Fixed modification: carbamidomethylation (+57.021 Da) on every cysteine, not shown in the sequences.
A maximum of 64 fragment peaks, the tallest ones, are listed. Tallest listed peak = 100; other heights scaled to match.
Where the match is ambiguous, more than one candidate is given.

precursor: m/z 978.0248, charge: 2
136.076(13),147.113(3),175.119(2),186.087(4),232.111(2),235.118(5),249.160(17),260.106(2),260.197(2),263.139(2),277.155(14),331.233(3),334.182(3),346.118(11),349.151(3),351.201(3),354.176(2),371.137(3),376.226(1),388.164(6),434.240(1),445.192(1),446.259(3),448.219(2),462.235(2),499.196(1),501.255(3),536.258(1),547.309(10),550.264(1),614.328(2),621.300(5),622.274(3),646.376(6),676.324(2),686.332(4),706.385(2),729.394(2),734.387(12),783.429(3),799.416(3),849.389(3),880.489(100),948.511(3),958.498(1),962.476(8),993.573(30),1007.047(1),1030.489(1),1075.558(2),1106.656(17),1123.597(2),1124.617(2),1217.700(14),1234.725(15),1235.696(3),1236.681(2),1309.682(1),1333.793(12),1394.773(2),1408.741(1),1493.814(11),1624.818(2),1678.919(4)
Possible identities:
  YLGQCVQIIPHVTDAIK - 99%
Modified residues: only the fixed ones
Molecular formula: C88H143N23O25S
Calculated monoisotopic mass: 1954.0346 Da
Cleavages seen: 14 of 16
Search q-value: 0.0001
From protein: CTP synthase (pyrG, A0A060HNG8)
Protein positions: 116-132
Measured neutral mass: 1954.035 Da
Order not shown by the fragments: Y1-L2, G3-Q4
What each peak is: 880.489 -> y_8 | 993.573 -> y_9 | 249.160 -> a_2 | 1106.656 -> y_10 | 1234.725 -> y_11 | 1217.700 -> y_11-NH3 | 277.155 -> b_2 | 136.076 -> immonium Y | 1333.793 -> y_12 | 346.118 -> int GQC | 1493.814 -> y_13 | 547.309 -> y_5 | 962.476 -> b_8 | 646.376 -> y_6 | 388.164 -> int QCV | 235.118 -> int PH | 621.300 -> int PHVTDA | 186.087 -> int GQ | 783.429 -> y_7 | 849.389 -> b_7 | 331.233 -> y_3 | 622.274 -> b_5 | 446.259 -> y_4 | 147.113 -> y_1 | 462.235 -> b_4 | 260.106 -> int CV | 232.111 -> int CV-CO | 260.197 -> y_2 | 1075.558 -> b_9 | 1624.818 -> b_14 | 1408.741 -> b_12 | 1309.682 -> b_11 | 434.240 -> a_4 | 550.264 -> int PHVTD

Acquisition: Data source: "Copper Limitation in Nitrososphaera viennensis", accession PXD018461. Source species: Nitrososphaera viennensis EN76. The sample: strain: EN76; material: cells; treatment: copper limitation (TETA chelator); time: 13 days; extract: TRIzol protein extract. The digest was prepared with trypsin. Instrument of acquisition: Q Exactive Plus. The software merged each recognised isotope cluster into one peak at charge 1.